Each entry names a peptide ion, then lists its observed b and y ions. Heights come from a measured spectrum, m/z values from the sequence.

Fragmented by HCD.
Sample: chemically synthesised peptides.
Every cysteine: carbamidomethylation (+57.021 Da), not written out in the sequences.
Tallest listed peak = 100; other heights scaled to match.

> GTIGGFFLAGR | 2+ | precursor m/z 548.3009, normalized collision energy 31
159.076	5	b2
175.119	2	y1
232.140	5	y2
303.178	9	y3
329.182	3	b4
416.262	11	y4
469.266	5	y9++
563.330	24	y5
710.398	12	y6
767.420	31	y7
824.441	100	y8
937.525	12	y9

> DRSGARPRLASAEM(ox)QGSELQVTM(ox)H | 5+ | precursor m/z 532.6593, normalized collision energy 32
156.077	68	y1
202.584	2	y3++
303.112	14	y2
316.147	2	y5++
372.689	4	y6++
404.160	35	y3
413.562	8	b12+++
456.576	40	b13+++
503.228	35	y4
505.588	62	b14+++
548.274	22	b15+++
567.281	42	b16+++
596.292	33	b17+++
631.287	20	y5
639.306	100	b18+++
677.001	11	b19+++
684.361	6	b13++
719.687	7	b20+++
744.371	10	y6
873.413	3	y7

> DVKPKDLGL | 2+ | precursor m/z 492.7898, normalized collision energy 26
132.102	4	y1
189.123	9	y2
215.103	10	b2
302.207	2	y3
343.198	2	b3
385.742	43	y7++
398.732	4	b7++
427.243	3	b8++
435.276	28	y8++
545.329	2	y5
568.345	2	b5
642.382	100	y6
683.372	3	b6
770.477	29	y7
796.456	9	b7
853.478	5	b8

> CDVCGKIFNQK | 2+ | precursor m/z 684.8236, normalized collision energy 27
147.113	25	y1
275.171	20	y2
276.065	100	b2
375.133	69	b3
389.214	30	y3
497.761	20	y8++
535.164	23	b4
536.283	44	y4
547.295	78	y9++
592.185	7	b5
604.808	17	y10++
611.771	8	b10++
649.367	36	y5
720.280	13	b6
777.462	11	y6
833.364	28	b7
834.483	56	y7
980.433	20	b8
994.514	81	y8
1093.582	28	y9
1222.534	10	b10

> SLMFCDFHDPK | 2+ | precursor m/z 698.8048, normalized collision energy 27
147.113	5	y1
201.123	29	b2
244.166	100	y2
332.164	13	b3
359.193	5	y3
459.692	2	y7++
479.232	2	b4
496.251	5	y4
533.227	9	y8++
598.747	25	y9++
643.320	6	y5
655.289	3	y10++
754.290	2	b6
758.347	7	y6
901.358	2	b7
918.377	21	y7
1038.417	4	b8
1065.446	26	y8
1153.444	51	b9
1196.486	17	y9

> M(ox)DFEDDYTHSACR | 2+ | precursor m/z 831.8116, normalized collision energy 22
175.119	11	y1
263.070	23	b2
335.150	13	y2
406.187	18	y3
410.138	24	b3
493.219	43	y4
505.211	2	y8++
539.181	15	b4
562.725	3	y9++
627.246	4	y10++
630.278	39	y5
654.208	20	b5
700.780	100	y11++
731.325	34	y6
758.294	6	y12++
769.234	19	b6
894.389	33	y7
932.298	9	b7
1009.416	26	y8
1033.345	7	b8
1124.443	27	y9
1170.404	18	b9
1253.485	20	y10
1257.436	8	b10
1328.474	5	b11
1400.554	8	y11
1488.504	4	b12

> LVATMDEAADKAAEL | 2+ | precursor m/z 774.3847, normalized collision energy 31
132.102	10	y1
213.160	100	b2
261.145	7	y2
284.197	31	b3
332.182	2	y3
385.245	18	b4
516.285	3	b5
531.314	16	y5
608.798	2	b12++
631.312	4	b6
646.341	16	y6
708.837	3	b14++
717.378	20	y7
760.355	3	b7
788.415	20	y8
831.392	3	b8
917.457	14	y9
1017.456	3	b10
1032.484	30	y10
1163.525	16	y11
1216.588	8	b12
1264.573	17	y12
1287.625	10	b13
1335.610	25	y13
1416.667	2	b14